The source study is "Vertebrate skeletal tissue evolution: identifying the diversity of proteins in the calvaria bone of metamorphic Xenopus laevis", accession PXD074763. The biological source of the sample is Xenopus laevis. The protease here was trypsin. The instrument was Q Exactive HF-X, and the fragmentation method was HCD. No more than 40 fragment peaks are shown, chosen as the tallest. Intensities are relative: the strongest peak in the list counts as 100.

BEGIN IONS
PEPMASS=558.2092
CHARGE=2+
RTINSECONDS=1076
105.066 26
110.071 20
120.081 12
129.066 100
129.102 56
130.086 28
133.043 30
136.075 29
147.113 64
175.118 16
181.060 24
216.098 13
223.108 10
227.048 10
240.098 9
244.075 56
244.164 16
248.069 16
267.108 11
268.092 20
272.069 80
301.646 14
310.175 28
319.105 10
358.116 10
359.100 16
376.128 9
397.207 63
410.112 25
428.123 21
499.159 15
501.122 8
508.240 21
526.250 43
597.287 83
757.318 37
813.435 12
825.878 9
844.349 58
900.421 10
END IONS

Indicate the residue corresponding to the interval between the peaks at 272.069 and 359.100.
The gap amounts to 87.031; the matching residue is serine (S) at residue mass 87.032.

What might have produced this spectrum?
* (-17.03)-QC(+57.02)SC(+57.02)AESYK (prob. 99%)

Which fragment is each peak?
- 129.102: y1-H2O
- 130.086: y1-NH3
- 133.043: imm C(cam)
- 136.075: imm Y
- 147.113: y1
- 244.075: a2
- 248.069: int. C(+57.02)S
- 272.069: b2
- 310.175: y2
- 319.105: int. SC(+57.02)A
- 359.100: b3
- 397.207: y3
- 501.122: b4-H2O
- 508.240: y4-H2O
- 526.250: y4
- 597.287: y5
- 757.318: y6
- 844.349: y7

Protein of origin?
Coagulation factor VII (XELAEV_18015590mg, A0A974DIP7), residues 173 to 181 (not unique: other genes encoding it, 1).